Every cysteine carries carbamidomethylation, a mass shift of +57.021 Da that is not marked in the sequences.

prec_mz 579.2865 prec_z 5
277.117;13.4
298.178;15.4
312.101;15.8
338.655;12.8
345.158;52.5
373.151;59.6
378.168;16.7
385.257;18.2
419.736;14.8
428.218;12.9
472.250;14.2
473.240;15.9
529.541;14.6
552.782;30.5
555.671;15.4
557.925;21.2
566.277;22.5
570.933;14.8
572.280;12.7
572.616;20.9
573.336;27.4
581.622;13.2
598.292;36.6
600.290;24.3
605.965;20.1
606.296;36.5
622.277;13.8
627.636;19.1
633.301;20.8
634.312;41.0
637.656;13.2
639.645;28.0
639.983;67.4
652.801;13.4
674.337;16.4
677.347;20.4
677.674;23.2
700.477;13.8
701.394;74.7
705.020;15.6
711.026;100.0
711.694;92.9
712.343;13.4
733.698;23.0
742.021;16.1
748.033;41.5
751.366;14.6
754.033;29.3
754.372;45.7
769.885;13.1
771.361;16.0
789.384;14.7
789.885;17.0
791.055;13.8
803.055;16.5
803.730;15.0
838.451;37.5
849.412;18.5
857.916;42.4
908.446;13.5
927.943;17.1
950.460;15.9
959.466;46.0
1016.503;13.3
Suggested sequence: AN(-nh3)GFLFETITTHTEKDEHHQTSPIR (0.70)
Observed mass: 2891.396 Da
Annotated peaks: 711.026 y18+++ | 701.394 y6+ | 373.151 b4+ | 345.158 a4+ | 959.466 b9-NH3+ | 754.372 y19+++ isotope | 857.916 y14++ | 838.451 y7+ | 606.296 y15+++ isotope | 552.782 y9++ | 754.033 y19+++ | 639.645 y16+++ | 573.336 y5+ | 572.616 y14+++ isotope | 633.301 b6+ | 677.347 y17+++ | 605.965 y15+++ | 849.412 y14-NH3++ | 385.257 y3+ | 789.885 y13++ isotope | 378.168 internal FET | 803.055 y20+++ | 674.337 y11++ | 950.460 b17-H2O++ | 298.178 internal SPI | 419.736 y7++ | 789.384 y13++ | 908.446 y15++ | 277.117 internal FE | 572.280 y14+++

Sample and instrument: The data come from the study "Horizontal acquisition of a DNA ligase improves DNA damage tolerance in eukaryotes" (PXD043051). The sample is from Adineta vaga. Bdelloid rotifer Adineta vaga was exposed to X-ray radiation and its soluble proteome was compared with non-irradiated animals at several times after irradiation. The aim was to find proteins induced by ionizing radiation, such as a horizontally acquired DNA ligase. The sample: material: whole animal soluble protein extract. For digestion, trypsin was used. Acquired on timsTOF Pro.